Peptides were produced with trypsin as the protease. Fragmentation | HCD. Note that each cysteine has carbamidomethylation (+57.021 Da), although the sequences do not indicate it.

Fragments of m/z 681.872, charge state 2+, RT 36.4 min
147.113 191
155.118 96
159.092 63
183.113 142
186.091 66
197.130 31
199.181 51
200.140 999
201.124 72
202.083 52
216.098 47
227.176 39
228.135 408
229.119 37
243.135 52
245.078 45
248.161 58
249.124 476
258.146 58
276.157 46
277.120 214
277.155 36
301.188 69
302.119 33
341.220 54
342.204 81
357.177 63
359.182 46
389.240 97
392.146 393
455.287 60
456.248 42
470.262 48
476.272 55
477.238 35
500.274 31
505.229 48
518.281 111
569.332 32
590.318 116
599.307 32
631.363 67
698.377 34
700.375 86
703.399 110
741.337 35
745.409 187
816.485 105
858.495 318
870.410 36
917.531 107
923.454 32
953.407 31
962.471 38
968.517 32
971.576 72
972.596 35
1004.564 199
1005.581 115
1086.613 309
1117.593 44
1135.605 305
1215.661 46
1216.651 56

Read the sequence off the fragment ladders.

A precursor at m/z 681.872 with charge 2+ means a neutral mass of 1361.729 Da.

y series, read from the C-terminus, starting from water plus a proton (19.018):
y1 147.113: +128.095 = K
y2 248.161: +101.048 = T
y4 476.272: +228.111 = a gap, perhaps D + L/I, or E + V, or M + P
y5 590.318: +114.046 = N
y6 703.399: +113.081 = L/I
y7 816.485: +113.086 = L/I
y8 917.531: +101.046 = T
y9 1004.564: +87.033 = S
y10 1135.605: +131.041 = M
Mass difference, last y ion to MH+: 227.13 = a gap, perhaps A + R, or L/I + N, or Q + V

Sequence with mass gaps: [227.13]MSTLLN[228.111]TK. Read L as L or I.

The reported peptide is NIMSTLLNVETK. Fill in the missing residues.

- NI: calculated 227.127, observed 227.13
- VE: calculated 228.111, observed 228.111
The peptide's calculated mass is 1361.722 Da.

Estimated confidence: very high
Peak annotations: 147.113 -> y1, 200.140 -> a2, 228.135 -> b2, 248.161 -> y2, 341.220 -> internal LLN, 456.248 -> internal LNVE, 476.272 -> y4, 590.318 -> y5, 703.399 -> y6, 816.485 -> y7, 917.531 -> y8, 968.517 -> b9-18, 1004.564 -> y9, 1117.593 -> y10-18, 1135.605 -> y10